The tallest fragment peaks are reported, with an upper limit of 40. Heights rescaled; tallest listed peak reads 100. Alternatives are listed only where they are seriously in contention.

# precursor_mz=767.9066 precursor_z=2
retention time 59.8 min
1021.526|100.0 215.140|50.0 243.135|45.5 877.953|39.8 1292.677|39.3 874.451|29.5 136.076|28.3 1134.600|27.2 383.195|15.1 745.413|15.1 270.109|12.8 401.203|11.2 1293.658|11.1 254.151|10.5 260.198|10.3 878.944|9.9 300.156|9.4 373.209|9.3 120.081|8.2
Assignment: IEGTIFENEELLK
Match confidence: 0.99
Close rivals: none
Error: +3.9 ppm
Cleavages seen: 7 of 12
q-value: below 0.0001
Protein: SppA, signal peptide peptidase SppA (sppA, Q57FM2)
Residues: 60-72
Organism: Brucella abortus
Peak labels: {"imm(F)": 120.08, "a2+": 215.14, "b2+": 243.14, "y2+": 260.20, "b3+": 300.16, "y6++": 373.21, "b4-H2O+": 383.20, "b4+": 401.20, "y6+": 745.41, "y7+": 874.45, "y8+": 1021.53, "y9+": 1134.60, "y11+": 1292.68}

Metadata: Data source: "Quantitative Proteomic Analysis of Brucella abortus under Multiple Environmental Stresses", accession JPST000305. Sample origin: Brucella abortus. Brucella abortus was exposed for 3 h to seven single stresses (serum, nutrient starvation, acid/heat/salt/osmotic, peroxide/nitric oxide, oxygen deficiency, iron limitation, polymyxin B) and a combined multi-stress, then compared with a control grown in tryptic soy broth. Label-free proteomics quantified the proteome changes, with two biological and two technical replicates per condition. Sample conditions: strain: 104-M; material: cells. Protein digestion was performed with trypsin. Which instrument? Q Exactive.